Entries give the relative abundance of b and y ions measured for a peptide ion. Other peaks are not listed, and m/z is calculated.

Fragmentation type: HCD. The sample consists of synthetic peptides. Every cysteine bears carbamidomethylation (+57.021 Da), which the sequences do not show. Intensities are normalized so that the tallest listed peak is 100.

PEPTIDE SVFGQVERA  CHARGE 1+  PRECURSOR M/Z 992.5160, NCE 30
187.1077	11	b2+
246.1561	100	y2+
334.1761	17	b3+
375.1987	14	y3+
391.1976	17	b4+
474.2671	12	y4+
519.2562	37	b5+
602.3256	6	y5+
618.3246	26	b6+
659.3471	10	y6+
747.3672	8	b7+
806.4155	5	y7+
903.4683	57	b8+

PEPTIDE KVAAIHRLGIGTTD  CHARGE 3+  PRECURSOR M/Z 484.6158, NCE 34
134.0448	100	y1+
228.1707	11	b2+
235.0925	95	y2+
299.2078	6	b3+
310.6976	1	b6++
336.1401	2	y3+
370.2449	7	b4+
388.7481	5	b7++
473.8009	26	b9++
483.3289	10	b5+
485.2592	15	y9++
530.3429	15	b10++
558.8536	49	b11++
609.3775	37	b12++
612.8384	5	y12++
620.3879	4	b6+
659.9013	5	b13++
662.3726	4	y13++
946.5945	5	b9+
969.5112	2	y9+

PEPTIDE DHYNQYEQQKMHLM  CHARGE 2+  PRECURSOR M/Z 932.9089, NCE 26
253.0931	73	b2+
400.2013	41	y3+
416.1565	40	b3+
530.1994	17	b4+
531.2418	18	y4+
658.2579	19	b5+
659.3367	12	y5+
733.3119	6	b11++
787.3953	8	y6+
801.8413	88	b12++
806.8660	37	y12++
821.3213	19	b6+
858.3834	100	b13++
875.3954	62	y13++
950.3639	18	b7+
1044.4965	14	y8+
1078.4225	7	b8+
1206.4811	12	b9+
1207.5598	19	y9+
1334.5760	8	b10+
1335.6184	6	y10+
1449.6614	10	y11+

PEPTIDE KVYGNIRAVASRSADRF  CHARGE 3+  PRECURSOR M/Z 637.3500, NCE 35
166.0863	14	y1+
228.1707	29	b2+
322.1874	100	y2+
540.2833	14	y10++
595.2834	29	y5+
760.4080	57	y14++
794.9313	100	b15++
841.9397	29	y15++

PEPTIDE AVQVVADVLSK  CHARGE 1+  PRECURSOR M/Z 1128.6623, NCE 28
299.1714	48	b3+
398.2398	70	b4+
446.2973	27	y4+
497.3082	44	b5+
561.3243	40	y5+
568.3453	18	b6+
632.3614	35	y6+
683.3723	95	b7+
731.4298	29	y7+
782.4407	100	b8+
895.5247	32	b9+

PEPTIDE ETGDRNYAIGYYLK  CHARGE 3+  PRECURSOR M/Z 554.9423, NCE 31
147.1128	18	y1+
231.0975	4	b2+
260.1969	24	y2+
378.7182	6	y6++
418.6803	1	b7++
423.2602	20	y3+
454.1989	3	b8++
586.3235	9	y4+
630.8404	4	y10++
643.3450	100	y5+
673.2900	5	b6+
716.8646	30	y12++
756.4291	67	y6+
767.3884	11	y13++
827.4662	23	y7+
836.3533	5	b7+
907.3904	11	b8+
990.5295	1	y8+

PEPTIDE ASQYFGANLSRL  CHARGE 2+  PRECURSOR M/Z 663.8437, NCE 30
159.0764	8	b2+
287.1350	24	b3+
288.2030	5	y2+
375.2350	13	y3+
439.2481	2	y8++
450.1983	17	b4+
488.3191	9	y4+
520.7798	1	y9++
584.8091	2	y10++
597.2667	3	b5+
602.3621	20	y5+
673.3992	16	y6+
730.4206	100	y7+
877.4890	99	y8+
1040.5524	60	y9+
1168.6110	5	y10+

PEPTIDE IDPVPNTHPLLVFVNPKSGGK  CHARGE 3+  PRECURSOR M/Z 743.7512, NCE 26
229.1183	14	b2+
326.1711	11	b3+
425.2395	9	b4+
467.2613	2	y9++
573.3355	4	y6+
678.4059	2	y13++
687.3784	5	y7+
746.9354	2	y14++
786.4468	2	y8+
854.4807	2	y16++
903.0071	100	y17++
933.5153	4	y9+
952.5413	4	y18++
1001.0676	33	y19++
1032.5836	2	y10+
1058.5811	5	y20++
1355.8046	3	y13+

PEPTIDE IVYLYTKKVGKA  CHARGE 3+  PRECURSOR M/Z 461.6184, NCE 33
213.1598	29	b2+
218.1499	5	y2+
275.1714	9	y3+
366.2423	4	y7++
374.2398	8	y4+
376.2231	11	b3+
447.7740	52	y8++
502.3347	16	y5+
504.3160	40	y9++
585.8477	100	y10++
630.4297	14	y6+
635.3819	38	y11++
731.4774	34	y7+
894.5407	57	y8+
1007.6248	13	y9+